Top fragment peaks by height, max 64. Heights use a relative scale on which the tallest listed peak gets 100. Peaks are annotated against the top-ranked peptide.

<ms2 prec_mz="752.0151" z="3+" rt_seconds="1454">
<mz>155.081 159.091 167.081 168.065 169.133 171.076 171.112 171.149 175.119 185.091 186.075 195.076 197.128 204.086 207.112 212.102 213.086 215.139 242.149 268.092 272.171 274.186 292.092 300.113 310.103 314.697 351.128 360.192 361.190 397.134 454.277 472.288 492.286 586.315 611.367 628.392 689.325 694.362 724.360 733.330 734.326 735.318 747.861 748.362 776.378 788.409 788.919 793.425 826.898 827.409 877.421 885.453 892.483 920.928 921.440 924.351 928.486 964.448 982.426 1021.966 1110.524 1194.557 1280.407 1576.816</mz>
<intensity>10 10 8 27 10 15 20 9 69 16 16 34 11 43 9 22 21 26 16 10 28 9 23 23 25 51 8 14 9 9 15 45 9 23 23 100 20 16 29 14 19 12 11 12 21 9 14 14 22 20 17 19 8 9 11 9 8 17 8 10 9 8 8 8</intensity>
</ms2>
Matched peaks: 159.091 (imm W) | 175.119 (y1) | 195.076 (b2-17) | 212.102 (b2) | 310.103 (b3-17) | 314.697 (y5^2) | 397.134 (b4-17) | 454.277 (int PTVR) | 611.367 (y5-17) | 628.392 (y5) | 747.861 (y12^2) | 748.362 (y12^2+i) | 776.378 (y13^2) | 826.898 (y14^2) | 877.421 (y15^2) | 920.928 (y16^2) | 928.486 (y8-17) | 964.448 (y17^2) | 1021.966 (y18^2) | 1194.557 (y10-17)
Candidate: NPDSSTTGPWCYTTDPTVRR
Certainty: probable
Chemical formula: C95H144N28O34S | Source protein: Prothrombin (F2, P00734) | Position in protein: 159-178

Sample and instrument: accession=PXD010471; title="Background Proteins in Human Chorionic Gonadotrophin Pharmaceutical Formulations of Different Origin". This one is from Homo sapiens. Digested with trypsin. The instrument in this experiment was Q Exactive; ions were fragmented by HCD.